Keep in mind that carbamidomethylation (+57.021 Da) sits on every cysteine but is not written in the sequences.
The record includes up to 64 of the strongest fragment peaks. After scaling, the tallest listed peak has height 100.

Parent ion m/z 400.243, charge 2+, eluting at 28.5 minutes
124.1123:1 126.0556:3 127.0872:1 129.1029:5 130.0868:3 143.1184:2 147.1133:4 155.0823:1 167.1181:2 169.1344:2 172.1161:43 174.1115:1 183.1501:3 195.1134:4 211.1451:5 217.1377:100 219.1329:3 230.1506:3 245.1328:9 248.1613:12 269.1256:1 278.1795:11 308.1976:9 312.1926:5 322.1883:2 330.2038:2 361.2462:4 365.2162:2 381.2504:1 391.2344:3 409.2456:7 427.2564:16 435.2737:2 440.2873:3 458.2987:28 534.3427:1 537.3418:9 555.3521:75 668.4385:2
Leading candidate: MLPPLTK (prob. 0.99)
Modified residues: none; Calculated mass: 798.4673 Da; Backbone bonds with an ion: 6 of 6; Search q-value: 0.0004; From protein: Interferon regulatory factor 1 (IRF1, P10914); Species: Homo sapiens; Neutral mass: 798.471 Da; Order taken from the database: none
Peak assignments: 217.1377 a2; 555.3521 y5; 458.2987 y4; 248.1613 y2; 278.1795 y5++; 537.3418 y5-H2O; 245.1328 b2; 308.1976 int(LPP); 409.2456 int(PPLT); 211.1451 int(LP); 129.1029 y1-H2O; 312.1926 int(PLT); 147.1133 y1; 195.1134 int(PP); 361.2462 y3; 230.1506 y2-H2O; 183.1501 int(LP-CO); 130.0868 y1-NH3; 440.2873 y4-H2O; 391.2344 precursor-H2O++; 668.4385 y6; 167.1181 int(PP-CO)

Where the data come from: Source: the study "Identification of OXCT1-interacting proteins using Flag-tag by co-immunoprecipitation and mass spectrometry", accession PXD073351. The sample analysed here came from Homo sapiens. Recorded for this sample: strain: Huh7; material: cells; extract: Flag immunoprecipitate, in-gel trypsin digest. The proteins underwent trypsin digestion. Precursors were fragmented using HCD; instrument: Q Exactive HF-X.